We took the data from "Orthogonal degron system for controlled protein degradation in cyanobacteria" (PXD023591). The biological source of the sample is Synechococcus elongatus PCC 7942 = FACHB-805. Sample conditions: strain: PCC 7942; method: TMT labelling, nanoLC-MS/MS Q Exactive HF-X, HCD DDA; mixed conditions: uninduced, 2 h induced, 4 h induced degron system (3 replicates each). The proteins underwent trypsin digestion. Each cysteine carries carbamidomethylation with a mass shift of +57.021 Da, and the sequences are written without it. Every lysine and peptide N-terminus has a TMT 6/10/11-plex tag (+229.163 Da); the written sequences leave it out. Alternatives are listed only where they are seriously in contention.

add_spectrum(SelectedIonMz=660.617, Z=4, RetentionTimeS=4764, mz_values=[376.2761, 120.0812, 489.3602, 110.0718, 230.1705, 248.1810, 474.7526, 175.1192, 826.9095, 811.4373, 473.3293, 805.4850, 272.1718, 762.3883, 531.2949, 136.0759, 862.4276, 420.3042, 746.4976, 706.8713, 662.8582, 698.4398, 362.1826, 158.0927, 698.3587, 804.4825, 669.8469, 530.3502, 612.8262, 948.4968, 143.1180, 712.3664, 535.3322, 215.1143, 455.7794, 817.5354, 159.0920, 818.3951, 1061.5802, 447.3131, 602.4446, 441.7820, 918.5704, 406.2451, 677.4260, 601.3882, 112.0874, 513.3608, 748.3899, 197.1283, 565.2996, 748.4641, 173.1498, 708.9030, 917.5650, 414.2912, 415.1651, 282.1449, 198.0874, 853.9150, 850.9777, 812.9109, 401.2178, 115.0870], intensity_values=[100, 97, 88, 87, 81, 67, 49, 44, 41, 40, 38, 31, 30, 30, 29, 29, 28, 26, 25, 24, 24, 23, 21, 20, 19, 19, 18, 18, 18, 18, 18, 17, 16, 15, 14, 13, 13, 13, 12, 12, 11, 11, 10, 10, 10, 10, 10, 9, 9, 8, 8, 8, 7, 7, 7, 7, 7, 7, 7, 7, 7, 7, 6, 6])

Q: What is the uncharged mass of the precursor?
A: 2638.439 Da, where the mass equals 4 times (m/z − 1.00728).

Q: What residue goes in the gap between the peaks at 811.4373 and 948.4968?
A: They sit 137.0595 apart, and that matches histidine (H) (residue mass 137.0589).

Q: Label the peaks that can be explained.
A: 376.28 = y1 +K, 489.36 = y2 +I, 602.44 = y3 +I, 746.50 = y5 +SG, 817.54 = y6 +A, 565.30 = b3 +MFG, 712.37 = b4 +F, 811.44 = b5 +V, 948.50 = b6 +H, 474.75 = b6^2, 1061.58 = b7 +L, 531.29 = b7^2, 612.83 = b8^2 +Y, 669.85 = b9^2 +N, 698.36 = b10^2 +G, 762.39 = b11^2 +Q, 826.91 = b12^2 +E, 862.43 = b13^2 +A, 818.40 = b12-NH3^2, 853.92 = b13-NH3^2, 110.07 = imm. H, 120.08 = imm. F, 136.08 = imm. Y, 230.17 = tag ion

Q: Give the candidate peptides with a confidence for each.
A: MFGFVHLYNGQEAVASGIIK
Match confidence: 0.99
Looks chimeric with: GILYAGLM(ox)LTPAGPK, 3+, precursor 659.39. Ions: 473.33 = y2, 513.36 = b3, 530.35 = y3, 601.39 = y4, 698.44 = y5, 804.48 = b6, 917.57 = b7